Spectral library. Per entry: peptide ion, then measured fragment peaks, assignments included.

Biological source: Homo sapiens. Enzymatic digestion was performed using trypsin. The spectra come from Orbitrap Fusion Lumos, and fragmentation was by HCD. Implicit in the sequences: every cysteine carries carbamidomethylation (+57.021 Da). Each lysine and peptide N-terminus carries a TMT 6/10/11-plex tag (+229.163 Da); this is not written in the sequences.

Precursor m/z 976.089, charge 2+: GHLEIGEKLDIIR
110.072 4 imm H
154.738 4
159.195 4
160.591 4
173.148 5
175.119 22 y1
178.324 100
209.666 4
230.170 32 whole tag
247.475 4
287.193 12 b1
332.148 5
377.848 5
396.256 8 a2
401.289 38 y3
424.253 21 b2
516.316 6 y4
537.339 9 b3
664.700 6
666.382 24 b4
737.481 5
751.478 5
775.952 21 b10^2
779.464 10 b5
832.987 10
833.503 5
889.540 8
898.039 10
898.539 22
904.469 6
912.517 5
946.583 14
965.536 7 b7
967.585 26 prec-NH3^2
986.642 6
1172.719 14 y8
1173.737 10
1285.815 15 y9
1398.781 5
1414.854 7 y10
1415.892 8
1528.980 6
1550.901 10 b10
1551.914 14 b10 iso1
1796.095 6
Confidence: near certain

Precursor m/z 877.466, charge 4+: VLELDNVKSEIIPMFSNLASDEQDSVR
120.081 12 imm F
153.102 7
175.119 10 y1
178.330 15
201.106 12 int PM-CO
202.082 3 int SN
229.100 11 int PM
230.170 8 whole tag
329.238 5 b1
349.150 2 int FSN
361.220 16 y3
376.169 6 int PMF
442.324 4 b2
445.193 5
457.285 2
463.198 2 int PMFS
476.249 4 y4
506.800 2
559.232 2
571.366 9 b3
574.339 3 int KSE
577.245 6 int PMFSN
604.304 7 y5
684.448 5 b4
685.429 14 b8^2
690.329 7 int PMFSNL
715.338 3 y6-H2O
728.941 7 b9^2
733.348 17 y6
779.466 7
784.452 4 b10-H2O^2
792.963 3
793.463 75 b10^2
794.132 2
799.476 13 b5
836.009 15
840.997 2 b11-H2O^2
848.375 14 y7
849.508 8
850.006 86 b11^2
850.313 2
884.551 4
892.548 10
897.538 3 b12-H2O^2
906.043 7
906.333 2
906.547 100 b12^2
913.517 6 b6
917.403 2 y8-H2O
935.405 49 y8
955.065 5 b13^2
988.429 4 y9-H2O
989.418 2 y9-NH3
1006.442 52 y9
1013.605 3
1020.592 14 b14^2
1119.522 7 y10
1128.649 4
1129.134 3 b16-NH3^2
1194.659 3 b17^2
1233.571 6 y11
1303.577 3 y12-NH3
1320.597 5 y12
1468.676 2
Confidence: near certain

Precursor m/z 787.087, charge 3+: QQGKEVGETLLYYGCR
110.070 7
125.245 5
136.075 21 imm Y
148.828 30
158.092 10 y1-NH3
173.149 7
175.118 31 y1
178.326 51
197.782 7
218.059 10 int GC
230.170 77 whole tag
247.197 7
317.065 35
318.123 16 y2-NH3
330.235 23 a1
342.943 7
358.229 39 b1
375.146 14 y3-NH3
392.169 11 y3
450.788 18 b4^2
454.658 7
486.291 24 b2
501.313 20
506.314 7
515.308 42 b5^2
538.211 19 y4-NH3
550.850 18
555.233 23 y4
560.335 10
564.845 15 b6^2
587.690 8
593.355 12 b7^2
609.297 7
643.876 19
657.875 38 b8^2
686.389 26
693.627 9
694.407 9
699.397 28 b9-H2O^2
708.398 73 b9^2
718.299 31 y5
750.947 29
755.933 12 b10-H2O^2
764.940 71 b10^2
766.076 7
772.411 14
781.081 19 prec-H2O^3
781.417 31 prec-NH3^3
821.481 69 b11^2
831.381 27 y6
903.006 21 b12^2
937.493 21 y14^2
944.466 14 y7
1001.525 31 y15^2
1045.516 34 y8
1057.046 10
1065.547 36
1093.057 15 b15^2
1101.078 8
1101.567 59
1102.069 100
1231.580 42 y10
1330.643 24 y11
1568.275 8
Confidence: near certain

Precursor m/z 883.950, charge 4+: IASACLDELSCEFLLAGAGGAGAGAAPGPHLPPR
110.071 14 imm H
120.080 29 imm F
136.075 11
175.119 16 y1
178.332 36
201.123 15 int LS
230.170 28 whole tag
245.076 11 int DE
248.069 10 int SC
282.145 9
283.141 9
290.080 12 int CE
340.159 9
369.225 70 y3
376.276 15
377.112 13 int SCE
414.294 12 b2
423.241 9
435.751 15 y8^2
480.755 11
482.309 9 y4
501.324 10 b3
545.278 26
572.361 23 b4
601.819 26
636.334 9
645.335 22
650.380 25
690.380 10
716.409 9
732.392 39 b5
734.425 12
755.903 15 y18^2
764.436 16
791.416 9 y19^2
845.475 30 b6
847.510 11
848.496 11
862.806 26
870.494 100 y8
893.974 25
941.530 26 y9
955.557 10
960.506 40 b7
967.510 30
1012.568 11 y10
1022.555 9
1023.033 9
1023.513 11
1031.543 18
1067.058 29
1069.590 40 y11
1089.548 66 b8
1140.608 30
1141.090 12
1141.631 9
1197.645 25 y13
1202.629 35 b9
1211.630 11
1271.664 10
1289.663 17 b10
1310.637 10
1382.721 13 y16
1453.710 9
Confidence: near certain